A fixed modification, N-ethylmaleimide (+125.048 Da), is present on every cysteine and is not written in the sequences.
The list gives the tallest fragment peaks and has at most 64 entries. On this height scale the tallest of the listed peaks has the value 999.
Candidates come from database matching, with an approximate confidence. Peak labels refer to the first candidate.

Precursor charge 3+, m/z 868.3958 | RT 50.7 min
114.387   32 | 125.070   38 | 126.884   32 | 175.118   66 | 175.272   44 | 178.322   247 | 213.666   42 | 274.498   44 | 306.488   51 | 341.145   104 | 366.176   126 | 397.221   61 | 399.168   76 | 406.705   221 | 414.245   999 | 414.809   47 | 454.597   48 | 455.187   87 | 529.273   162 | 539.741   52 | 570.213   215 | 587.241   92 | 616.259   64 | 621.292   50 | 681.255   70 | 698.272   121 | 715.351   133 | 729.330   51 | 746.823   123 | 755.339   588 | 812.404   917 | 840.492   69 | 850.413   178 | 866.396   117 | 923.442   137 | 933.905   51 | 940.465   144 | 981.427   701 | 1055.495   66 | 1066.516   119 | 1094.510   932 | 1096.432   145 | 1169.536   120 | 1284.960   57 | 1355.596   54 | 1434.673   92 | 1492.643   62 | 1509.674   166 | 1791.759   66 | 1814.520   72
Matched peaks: y1 = 175.118, y4 = 414.245, y5 = 529.273, y6 = 715.351, y7 = 812.404, y7^2 = 406.705, y8 = 940.465, y9 = 1055.495, y10 = 1169.536, y12 = 1355.596, y14 = 1509.674, y14^2 = 755.339, b3 = 366.176, b6 = 621.292, b9 = 866.396, b10 = 981.427, b11 = 1094.510, b18 = 1791.759, y4-NH3 = 397.221, y8-NH3 = 923.442, y14-NH3 = 1492.643, y14-NH3^2 = 746.823, a11 = 1066.516, internal DQP = 341.145, internal PWD = 399.168, internal NDQP = 455.187, internal PGGEND = 570.213
ID: VEHPSASSADLPGGENDQPWDPAAR (confidence 99%)
Theoretical neutral mass: 2602.1684 Da; Mass error: -1.1 ppm; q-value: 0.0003; Protein: Proteophosphoglycan 5 (FGENESH: predicted gene_9.213, A0A0K3CP87); Species: Rhodotorula toruloides; Observed mass: 2602.166 Da; Order taken from the database: V1-H3, P4-A6, S7-A9, P12-G13, G14-E15, P22-A24

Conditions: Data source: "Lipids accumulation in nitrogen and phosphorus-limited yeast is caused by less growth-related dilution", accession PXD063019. The study's record names Yarrowia lipolytica and Rhodotorula toruloides. The sample: strain: IFO0880; material: cells; method: label-free data-dependent acquisition, Orbitrap Fusion Lumos. For digestion, trypsin was used. Precursors were fragmented using HCD.